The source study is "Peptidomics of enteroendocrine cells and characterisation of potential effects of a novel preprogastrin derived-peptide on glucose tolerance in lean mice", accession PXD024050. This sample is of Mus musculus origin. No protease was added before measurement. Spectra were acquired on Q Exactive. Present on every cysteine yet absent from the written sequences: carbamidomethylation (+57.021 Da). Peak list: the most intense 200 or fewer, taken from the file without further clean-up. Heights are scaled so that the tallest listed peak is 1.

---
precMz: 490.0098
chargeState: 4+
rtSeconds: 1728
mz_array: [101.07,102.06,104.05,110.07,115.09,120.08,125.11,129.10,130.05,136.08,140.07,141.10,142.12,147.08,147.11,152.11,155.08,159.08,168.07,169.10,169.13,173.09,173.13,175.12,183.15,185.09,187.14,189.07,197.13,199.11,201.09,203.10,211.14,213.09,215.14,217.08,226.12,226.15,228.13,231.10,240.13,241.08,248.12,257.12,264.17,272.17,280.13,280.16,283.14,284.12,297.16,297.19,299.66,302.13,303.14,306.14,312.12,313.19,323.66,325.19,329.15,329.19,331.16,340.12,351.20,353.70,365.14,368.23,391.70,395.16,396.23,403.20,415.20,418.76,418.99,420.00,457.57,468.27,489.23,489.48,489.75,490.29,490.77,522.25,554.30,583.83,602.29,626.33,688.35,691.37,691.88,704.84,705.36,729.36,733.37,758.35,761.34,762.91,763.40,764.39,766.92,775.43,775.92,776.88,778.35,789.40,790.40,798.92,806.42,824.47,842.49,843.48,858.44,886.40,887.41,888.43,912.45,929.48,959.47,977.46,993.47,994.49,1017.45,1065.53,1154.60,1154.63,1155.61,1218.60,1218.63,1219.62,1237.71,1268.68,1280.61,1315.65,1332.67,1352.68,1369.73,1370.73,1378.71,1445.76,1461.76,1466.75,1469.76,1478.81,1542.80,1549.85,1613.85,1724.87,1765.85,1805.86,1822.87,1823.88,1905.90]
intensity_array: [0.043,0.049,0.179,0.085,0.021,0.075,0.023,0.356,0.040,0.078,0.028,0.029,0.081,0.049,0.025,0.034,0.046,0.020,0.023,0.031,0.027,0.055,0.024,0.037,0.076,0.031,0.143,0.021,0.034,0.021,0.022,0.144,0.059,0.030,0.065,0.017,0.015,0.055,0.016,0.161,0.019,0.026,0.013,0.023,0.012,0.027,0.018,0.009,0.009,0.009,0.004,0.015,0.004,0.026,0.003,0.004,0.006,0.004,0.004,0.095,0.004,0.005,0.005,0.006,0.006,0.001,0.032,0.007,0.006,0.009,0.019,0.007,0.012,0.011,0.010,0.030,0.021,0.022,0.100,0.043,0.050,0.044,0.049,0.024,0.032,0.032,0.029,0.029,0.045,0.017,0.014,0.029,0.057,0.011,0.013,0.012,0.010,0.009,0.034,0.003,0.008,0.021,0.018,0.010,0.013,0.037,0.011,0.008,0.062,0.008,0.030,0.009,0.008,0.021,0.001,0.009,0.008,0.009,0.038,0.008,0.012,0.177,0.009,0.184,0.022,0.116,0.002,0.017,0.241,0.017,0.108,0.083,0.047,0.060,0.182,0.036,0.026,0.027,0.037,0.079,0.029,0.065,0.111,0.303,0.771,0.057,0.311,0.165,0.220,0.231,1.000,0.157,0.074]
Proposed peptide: LTEAPLNPKANREKM(+15.99)TQ (0.85)
Modifications: oxidation on M15
Elemental formula: C82H141N25O28S
Intensity explained: 38%
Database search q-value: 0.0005
Observed mass: 1956.010 Da
Order not fixed by the main ion series: L1-T2, P8-K14
What each peak is:
E immonium 102.06
M immonium 104.05
y1-NH3 130.05
y1 147.08
a2 187.14
b2-H2O 197.13
b2 215.14
y2-NH3 231.10
y2 248.12
internal TEA-H2O 284.12
internal PKA 297.19
internal TEA 302.13
internal TEA M+1 303.14
internal PLN 325.19
y3-CH4SO 331.16
y3 395.16
internal APLN 396.23
y13-H2O^2 762.91
y13-NH3^2 763.40
y14-NH3^2 798.92
y7-CH4SO 858.44
y8-CH4SO 929.48
y10-CH4SO 1154.63
y10 1218.63
y11-CH4SO 1268.68
y11-NH3 1315.65
y11 1332.67
y12 1445.76
y13-CH4SO 1478.81
y13 1542.80
y14-CH4SO 1549.85
y14 1613.85
y15-H2O 1724.87
Probable co-eluting peptide: MGSNRGASQAGMTGYGRPR, 4+, precursor 489.23. Ions: y1 175.12, b2 189.07, y2 272.17, b8 761.34, y9 994.49, b11 1017.45, y10 1065.53, y12 1280.61, y17 1765.85, y18 1822.87